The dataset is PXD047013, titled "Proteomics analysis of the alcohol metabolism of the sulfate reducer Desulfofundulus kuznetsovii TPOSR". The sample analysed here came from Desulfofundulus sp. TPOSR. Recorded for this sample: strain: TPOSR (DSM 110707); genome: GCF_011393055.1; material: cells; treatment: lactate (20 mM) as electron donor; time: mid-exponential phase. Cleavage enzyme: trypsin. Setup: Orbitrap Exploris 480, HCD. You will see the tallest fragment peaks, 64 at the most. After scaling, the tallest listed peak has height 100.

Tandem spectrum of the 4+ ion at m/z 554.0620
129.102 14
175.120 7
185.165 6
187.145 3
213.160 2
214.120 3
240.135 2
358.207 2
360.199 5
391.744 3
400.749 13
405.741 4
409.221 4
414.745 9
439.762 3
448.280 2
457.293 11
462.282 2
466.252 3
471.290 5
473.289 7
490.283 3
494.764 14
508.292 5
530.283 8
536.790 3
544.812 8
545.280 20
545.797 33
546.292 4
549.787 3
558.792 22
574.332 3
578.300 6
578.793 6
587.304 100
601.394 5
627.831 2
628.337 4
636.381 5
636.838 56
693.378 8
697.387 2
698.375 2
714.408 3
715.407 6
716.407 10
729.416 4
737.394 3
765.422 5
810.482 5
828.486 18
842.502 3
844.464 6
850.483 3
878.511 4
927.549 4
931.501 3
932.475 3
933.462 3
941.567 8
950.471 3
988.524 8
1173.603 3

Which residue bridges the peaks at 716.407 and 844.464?
Peak-to-peak difference 128.057; matches glutamine (Q), residue mass 128.059.

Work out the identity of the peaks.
[(587.304, "y12^2+"), (636.838, "y13^2+"), (558.792, "y11^2+"), (828.486, "b7"), (494.764, "y9^2+"), (716.407, "y6"), (414.745, "b7^2+"), (941.567, "b8"), (530.283, "y10^2+"), (988.524, "y9"), (693.378, "y14^2+"), (473.289, "y4"), (175.120, "y1"), (578.300, "y12-H2O^2+"), (844.464, "y7"), (185.165, "internal-IV-CO"), (715.407, "b6"), (578.793, "y12-NH3^2+"), (360.199, "y3"), (471.290, "b8^2+"), (810.482, "b7-H2O"), (405.741, "b7-H2O^2+"), (466.252, "y8^2+"), (1173.603, "y12"), (931.501, "y8"), (549.787, "y11-H2O^2+"), (214.120, "internal-VGG"), (358.207, "b6^2+"), (697.387, "b6-H2O"), (213.160, "internal-IV"), (462.282, "b8-H2O^2+"), (627.831, "y13-H2O^2+"), (698.375, "b6-NH3")]

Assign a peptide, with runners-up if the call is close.
VKKEETIIVGGAGSQDKINAR
Assignment confidence: high

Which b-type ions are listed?
b6, b7 and b8.

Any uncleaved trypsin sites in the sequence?
3 found, after K2, K3 and K17.

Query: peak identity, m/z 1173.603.
That peak, m/z 1173.603, is y12: the last 12 residues (GGAGSQDKINAR), charge 1+.

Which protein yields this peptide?
Chaperonin GroEL (groL, A0A6N7INE3, Desulfofundulus thermobenzoicus), residues 324 to 344; the same sequence is also encoded elsewhere (other genes: 1).